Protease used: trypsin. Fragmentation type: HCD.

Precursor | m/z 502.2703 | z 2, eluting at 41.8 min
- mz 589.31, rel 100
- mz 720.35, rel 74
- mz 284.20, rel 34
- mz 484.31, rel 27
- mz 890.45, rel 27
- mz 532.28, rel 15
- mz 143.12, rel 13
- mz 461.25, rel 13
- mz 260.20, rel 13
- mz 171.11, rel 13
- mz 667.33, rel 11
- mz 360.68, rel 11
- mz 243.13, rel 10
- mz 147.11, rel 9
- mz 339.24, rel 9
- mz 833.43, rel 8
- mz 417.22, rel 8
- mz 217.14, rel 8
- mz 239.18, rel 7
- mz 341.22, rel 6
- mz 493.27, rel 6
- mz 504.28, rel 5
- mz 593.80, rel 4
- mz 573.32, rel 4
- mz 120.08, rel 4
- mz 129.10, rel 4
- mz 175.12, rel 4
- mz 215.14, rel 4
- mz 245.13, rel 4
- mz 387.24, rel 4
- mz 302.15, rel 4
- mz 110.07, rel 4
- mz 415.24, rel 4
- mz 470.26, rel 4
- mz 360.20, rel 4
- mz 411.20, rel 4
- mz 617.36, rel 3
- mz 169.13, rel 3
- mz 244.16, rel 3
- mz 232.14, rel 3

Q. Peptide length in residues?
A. It has 10 residues.

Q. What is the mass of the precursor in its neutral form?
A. 1002.526 Da, from (m/z − 1.00728) × 2.

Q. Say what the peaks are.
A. 175.12 y1+ +R; 232.14 y2+ +G; 360.20 y3+ +Q; 461.25 y4+ +T; 532.28 y5+ +A; 589.31 y6+ +G; 720.35 y7+ +M; 360.68 y7++; 833.43 y8+ +L; 417.22 y8++; 890.45 y9+ +G; 171.11 b2+ +LG; 284.20 b3+ +L; 415.24 b4+ +M; 143.12 a2+; 387.24 a4+; 493.27 prec-H2O++; 217.14 int LM-CO; 245.13 int LM; 302.15 int GLM

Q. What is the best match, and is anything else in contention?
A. LGLMGATQGR - 99%

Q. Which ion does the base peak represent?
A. Ion y6+ is the peak at m/z 589.31: the last 6 residues (GATQGR), charge 1+.

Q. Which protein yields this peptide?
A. Peroxisomal membrane protein PEX16 (RHTO0S_04e09406g, A0A061AQE0, Rhodotorula toruloides), residues 142 to 151; number of other genes with the same peptide: 1.

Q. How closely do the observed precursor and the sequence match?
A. The m/z should be 502.2713 in theory, so the error is -2.0 ppm.

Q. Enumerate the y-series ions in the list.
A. y1, y2, y3, y4, y5, y6, y7, y8 and y9.